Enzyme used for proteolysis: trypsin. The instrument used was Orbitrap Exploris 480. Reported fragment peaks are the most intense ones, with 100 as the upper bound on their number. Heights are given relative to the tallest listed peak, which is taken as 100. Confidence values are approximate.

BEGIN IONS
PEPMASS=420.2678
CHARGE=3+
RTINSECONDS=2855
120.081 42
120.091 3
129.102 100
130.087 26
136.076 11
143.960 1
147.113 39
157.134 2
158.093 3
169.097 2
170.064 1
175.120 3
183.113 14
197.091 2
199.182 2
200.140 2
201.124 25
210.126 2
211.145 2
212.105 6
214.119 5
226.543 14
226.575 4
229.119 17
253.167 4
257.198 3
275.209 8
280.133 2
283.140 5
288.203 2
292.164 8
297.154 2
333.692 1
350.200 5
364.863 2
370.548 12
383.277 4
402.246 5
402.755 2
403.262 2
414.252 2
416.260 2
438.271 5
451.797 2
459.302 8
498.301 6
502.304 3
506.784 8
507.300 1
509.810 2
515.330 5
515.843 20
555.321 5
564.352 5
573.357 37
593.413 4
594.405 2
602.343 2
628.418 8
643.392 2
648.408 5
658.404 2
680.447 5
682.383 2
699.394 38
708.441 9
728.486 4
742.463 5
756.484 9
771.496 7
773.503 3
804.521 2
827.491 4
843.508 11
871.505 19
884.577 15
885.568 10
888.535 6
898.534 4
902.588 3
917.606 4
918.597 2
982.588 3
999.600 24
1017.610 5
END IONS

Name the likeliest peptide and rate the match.
LDLLRPIYKK [99%]

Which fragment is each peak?
129.102 y1-H2O, 147.113 y1, 573.357 y9^2, 130.087 y1-NH3, 201.124 a2, 515.843 y8^2, 229.119 b2, 136.076 imm Y, 708.441 b6, 459.302 y7^2, 275.209 y2, 498.301 internal DLLR, 680.447 a6, 438.271 y3, 564.352 y9-H2O^2, 648.408 y5, 383.277 internal LLR, 917.606 y7, 257.198 y2-H2O, 502.304 internal PIYK, 804.521 y6, 402.755 y6^2
Probably co-isolated: FPNAKPWQIR/3 at m/z 419.57, with 175.120 y1, 288.203 y2, 416.260 y3, 602.343 y4, 699.394 y5, 827.491 y6, 898.534 y7